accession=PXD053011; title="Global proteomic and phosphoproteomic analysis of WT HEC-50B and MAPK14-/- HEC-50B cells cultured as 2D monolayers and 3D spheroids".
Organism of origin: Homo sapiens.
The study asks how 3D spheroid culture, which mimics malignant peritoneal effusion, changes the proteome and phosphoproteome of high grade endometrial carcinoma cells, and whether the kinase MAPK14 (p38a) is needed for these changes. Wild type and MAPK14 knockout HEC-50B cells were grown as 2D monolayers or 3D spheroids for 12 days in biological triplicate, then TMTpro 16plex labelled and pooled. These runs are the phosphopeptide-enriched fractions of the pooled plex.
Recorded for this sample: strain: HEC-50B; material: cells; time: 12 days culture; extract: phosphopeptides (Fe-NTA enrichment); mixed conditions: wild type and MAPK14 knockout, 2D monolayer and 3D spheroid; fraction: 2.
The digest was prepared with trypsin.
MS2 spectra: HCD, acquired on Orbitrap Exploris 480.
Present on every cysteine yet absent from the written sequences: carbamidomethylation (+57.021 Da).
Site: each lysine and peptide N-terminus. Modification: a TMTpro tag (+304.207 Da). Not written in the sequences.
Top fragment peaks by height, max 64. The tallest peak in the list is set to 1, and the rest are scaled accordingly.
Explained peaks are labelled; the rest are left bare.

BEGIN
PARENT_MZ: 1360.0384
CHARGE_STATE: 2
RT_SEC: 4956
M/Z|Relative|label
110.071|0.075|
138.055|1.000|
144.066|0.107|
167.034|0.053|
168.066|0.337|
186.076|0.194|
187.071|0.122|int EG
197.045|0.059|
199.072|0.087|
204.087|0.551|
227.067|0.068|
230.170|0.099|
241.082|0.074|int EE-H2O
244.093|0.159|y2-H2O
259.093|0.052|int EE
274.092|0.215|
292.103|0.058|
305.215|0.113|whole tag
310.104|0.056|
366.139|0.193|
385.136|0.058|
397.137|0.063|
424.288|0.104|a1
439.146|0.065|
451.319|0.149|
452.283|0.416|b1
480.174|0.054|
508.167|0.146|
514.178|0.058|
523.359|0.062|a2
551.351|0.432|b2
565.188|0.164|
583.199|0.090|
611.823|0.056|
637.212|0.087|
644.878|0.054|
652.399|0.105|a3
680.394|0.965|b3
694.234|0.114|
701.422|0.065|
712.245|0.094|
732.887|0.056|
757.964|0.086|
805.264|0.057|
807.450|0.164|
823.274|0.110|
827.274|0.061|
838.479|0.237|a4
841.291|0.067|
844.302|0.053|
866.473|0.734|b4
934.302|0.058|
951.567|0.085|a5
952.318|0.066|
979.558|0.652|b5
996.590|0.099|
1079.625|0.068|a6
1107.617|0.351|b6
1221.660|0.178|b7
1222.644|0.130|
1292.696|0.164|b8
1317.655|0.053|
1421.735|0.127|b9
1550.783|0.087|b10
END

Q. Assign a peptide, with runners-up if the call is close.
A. FVEWLQNAEEES[Phospho]ES[Phospho]EGEEN, 99%

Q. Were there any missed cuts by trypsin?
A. There are none.